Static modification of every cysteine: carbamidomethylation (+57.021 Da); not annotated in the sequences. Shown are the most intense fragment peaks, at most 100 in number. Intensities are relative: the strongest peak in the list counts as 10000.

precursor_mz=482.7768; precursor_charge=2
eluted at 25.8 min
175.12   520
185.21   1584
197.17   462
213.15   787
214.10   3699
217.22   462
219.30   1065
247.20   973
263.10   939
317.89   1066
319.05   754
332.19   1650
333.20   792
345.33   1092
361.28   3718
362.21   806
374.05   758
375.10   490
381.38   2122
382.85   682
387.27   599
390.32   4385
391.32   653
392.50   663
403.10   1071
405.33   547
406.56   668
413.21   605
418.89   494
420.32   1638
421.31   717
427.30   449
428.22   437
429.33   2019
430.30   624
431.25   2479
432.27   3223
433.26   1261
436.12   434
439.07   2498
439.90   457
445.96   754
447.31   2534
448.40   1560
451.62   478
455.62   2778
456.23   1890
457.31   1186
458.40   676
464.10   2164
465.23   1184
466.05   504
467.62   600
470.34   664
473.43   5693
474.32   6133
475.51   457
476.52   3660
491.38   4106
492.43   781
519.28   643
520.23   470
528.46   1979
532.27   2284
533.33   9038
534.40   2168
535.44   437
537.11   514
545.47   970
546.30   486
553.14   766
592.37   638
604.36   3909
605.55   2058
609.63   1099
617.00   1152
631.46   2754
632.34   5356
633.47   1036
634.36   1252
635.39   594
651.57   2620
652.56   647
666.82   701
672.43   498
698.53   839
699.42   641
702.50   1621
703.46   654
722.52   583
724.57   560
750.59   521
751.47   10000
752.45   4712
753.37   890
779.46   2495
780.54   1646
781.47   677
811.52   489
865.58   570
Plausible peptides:
* VNFIATATK (99%)
Elemental formula: C44H73N11O13 | Monoisotopic mass: 963.5389 Da | Mass error: +0.1 ppm | Matched intensity: 25% | Backbone bonds with an ion: 5 of 8 | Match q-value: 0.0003 | Taxon: Eubacterium limosum
Peaks accounted for: 751.47 (y7) | 752.45 (y7 13C) | 491.38 (y5) | 604.36 (y6) | 361.28 (b3) | 214.10 (b2) | 605.55 (y6 13C) | 456.23 (b4-H2O) | 420.32 (y4) | 545.47 (b5) | 362.21 (b3 13C) | 492.43 (y5 13C) | 865.58 (y8) | 197.17 (b2-NH3)

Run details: Taxonomy: Eubacterium limosum. Digestion was done with trypsin. Which instrument? Orbitrap Fusion. Fragment masses are of low resolution, good to about 0.5 m/z.